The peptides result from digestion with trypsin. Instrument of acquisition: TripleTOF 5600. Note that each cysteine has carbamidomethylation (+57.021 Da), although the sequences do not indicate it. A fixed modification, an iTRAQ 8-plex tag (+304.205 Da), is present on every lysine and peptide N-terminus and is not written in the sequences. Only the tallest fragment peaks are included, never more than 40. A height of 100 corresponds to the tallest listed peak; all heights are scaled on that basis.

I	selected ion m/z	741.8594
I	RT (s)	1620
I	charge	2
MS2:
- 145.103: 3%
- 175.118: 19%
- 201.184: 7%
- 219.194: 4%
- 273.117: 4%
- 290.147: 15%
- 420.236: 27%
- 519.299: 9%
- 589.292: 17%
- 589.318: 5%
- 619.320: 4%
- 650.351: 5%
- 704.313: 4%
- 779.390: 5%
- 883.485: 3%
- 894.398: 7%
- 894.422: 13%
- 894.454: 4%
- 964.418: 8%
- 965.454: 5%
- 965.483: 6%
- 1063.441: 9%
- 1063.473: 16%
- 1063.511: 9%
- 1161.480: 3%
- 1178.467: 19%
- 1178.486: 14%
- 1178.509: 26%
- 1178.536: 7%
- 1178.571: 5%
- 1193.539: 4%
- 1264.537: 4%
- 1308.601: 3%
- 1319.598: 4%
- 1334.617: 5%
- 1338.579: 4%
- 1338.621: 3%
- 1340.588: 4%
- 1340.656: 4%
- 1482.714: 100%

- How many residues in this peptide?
  10 residues in total.

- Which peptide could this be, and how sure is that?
  DVMEDAVEDR
Match confidence: 0.99
Lower-ranked matches: none

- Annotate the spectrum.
  420.24 -> b(1) | 175.12 -> y(1) | 589.29 -> y(5) | 1063.47 -> y(9) | 290.15 -> y(2) | 894.42 -> b(5) | 519.30 -> b(2) | 964.42 -> y(8) | 965.45 -> b(6) | 779.39 -> b(4) | 650.35 -> b(3) | 704.31 -> y(6) | 273.12 -> y(2)-NH3 | 1308.60 -> b(9)

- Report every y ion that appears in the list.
  y1, y2, y5, y6, y8 and y9.

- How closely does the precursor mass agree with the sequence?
  The theoretical value, m/z 741.8560, yields a relative error of +4.6 ppm.

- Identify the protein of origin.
  Syntaxin binding protein 2 (STXBP2, A0ABI8ABW8), residues 492 to 501.